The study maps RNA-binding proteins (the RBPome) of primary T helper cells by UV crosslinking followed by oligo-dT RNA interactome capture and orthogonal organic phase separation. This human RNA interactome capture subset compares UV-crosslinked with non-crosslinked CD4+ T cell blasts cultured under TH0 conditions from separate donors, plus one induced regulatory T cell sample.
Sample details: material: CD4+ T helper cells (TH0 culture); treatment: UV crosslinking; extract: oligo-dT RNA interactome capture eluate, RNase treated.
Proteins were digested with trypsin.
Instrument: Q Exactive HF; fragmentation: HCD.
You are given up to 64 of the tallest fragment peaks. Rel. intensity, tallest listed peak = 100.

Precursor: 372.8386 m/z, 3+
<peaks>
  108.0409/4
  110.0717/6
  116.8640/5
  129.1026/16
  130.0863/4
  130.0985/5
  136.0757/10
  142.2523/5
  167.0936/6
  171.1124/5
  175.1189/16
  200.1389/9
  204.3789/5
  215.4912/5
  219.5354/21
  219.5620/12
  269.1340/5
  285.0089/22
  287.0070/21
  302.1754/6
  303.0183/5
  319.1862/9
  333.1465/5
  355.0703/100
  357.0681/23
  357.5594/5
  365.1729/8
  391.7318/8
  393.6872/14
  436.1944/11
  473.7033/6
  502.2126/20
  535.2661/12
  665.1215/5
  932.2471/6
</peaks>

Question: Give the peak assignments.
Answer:
| m/z | ion |
|---|---|
| 175.1189 | y(1) |
| 436.1944 | y(3) |
| 535.2661 | y(4) |
| 365.1729 | y(5)²⁺ |
| 393.6872 | y(6)²⁺ |
| 473.7033 | y(7)²⁺ |
| 502.2126 | y(8)²⁺ |
| 171.1124 | b(2) |
| 110.0717 | H immonium |

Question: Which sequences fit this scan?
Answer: LGC[Carbamidomethyl]GH[Carbamidomethyl]VC[Carbamidomethyl]TR, high, 90%